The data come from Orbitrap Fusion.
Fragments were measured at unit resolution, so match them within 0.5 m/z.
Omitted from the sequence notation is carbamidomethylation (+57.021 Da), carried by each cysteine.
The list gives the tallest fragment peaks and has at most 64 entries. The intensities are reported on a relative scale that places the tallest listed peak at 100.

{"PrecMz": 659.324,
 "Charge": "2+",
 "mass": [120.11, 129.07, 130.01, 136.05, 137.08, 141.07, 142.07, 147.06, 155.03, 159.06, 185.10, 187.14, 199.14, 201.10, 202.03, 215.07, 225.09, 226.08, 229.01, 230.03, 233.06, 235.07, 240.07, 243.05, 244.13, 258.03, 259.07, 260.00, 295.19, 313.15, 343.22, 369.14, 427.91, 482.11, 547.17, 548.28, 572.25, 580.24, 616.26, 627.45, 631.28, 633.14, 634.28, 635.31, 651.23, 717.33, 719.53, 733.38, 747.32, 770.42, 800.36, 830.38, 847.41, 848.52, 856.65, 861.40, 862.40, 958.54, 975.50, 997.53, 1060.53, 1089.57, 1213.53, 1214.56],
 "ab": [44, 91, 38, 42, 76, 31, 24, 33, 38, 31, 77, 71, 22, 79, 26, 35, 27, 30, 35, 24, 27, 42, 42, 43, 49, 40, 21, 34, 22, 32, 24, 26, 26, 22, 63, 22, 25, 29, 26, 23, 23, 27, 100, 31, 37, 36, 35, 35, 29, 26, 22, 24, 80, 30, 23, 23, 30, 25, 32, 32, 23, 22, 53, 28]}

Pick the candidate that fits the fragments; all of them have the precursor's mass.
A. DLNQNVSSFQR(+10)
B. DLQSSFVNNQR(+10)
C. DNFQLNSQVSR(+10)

Answer: A (DLNQNVSSFQR(+10)).

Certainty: 99%
Fragment annotation: 185.10 = y1, 313.15 = y2, 547.17 = y4, 634.28 = y5, 733.38 = y6, 847.41 = y7, 975.50 = y8, 1089.57 = y9, 229.01 = b2, 343.22 = b3, 295.19 = y2-H2O, 616.26 = y5-H2O, 201.10 = a2, 830.38 = y7-NH3 or a8, 120.11 = Imm-F, 548.28 = y4 isotope, 635.31 = y5 isotope, 848.52 = y7 isotope